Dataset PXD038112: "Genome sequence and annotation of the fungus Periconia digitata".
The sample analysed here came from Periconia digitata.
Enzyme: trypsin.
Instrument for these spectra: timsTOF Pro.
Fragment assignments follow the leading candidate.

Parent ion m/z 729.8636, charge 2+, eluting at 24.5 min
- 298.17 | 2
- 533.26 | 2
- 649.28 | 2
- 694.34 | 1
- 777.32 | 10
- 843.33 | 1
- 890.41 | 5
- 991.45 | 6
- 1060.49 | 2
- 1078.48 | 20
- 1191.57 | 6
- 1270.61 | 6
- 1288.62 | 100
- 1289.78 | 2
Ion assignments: 298.17 -> PLS internal, 533.26 -> y5, 694.34 -> y13++, 777.32 -> y7, 890.41 -> y8, 991.45 -> y9, 1078.48 -> y10, 1191.57 -> y11, 1270.61 -> y12-H2O, 1288.62 -> y12
Ranking:
* AVPLSTIEDEDAAK, 99%
Formula: C62H103N15O25
Explained intensity: 96%
Cleavages seen: 8 of 13
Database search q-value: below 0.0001
Neutral mass: 1457.713 Da
Order taken from the database: E8-D9, E10-K14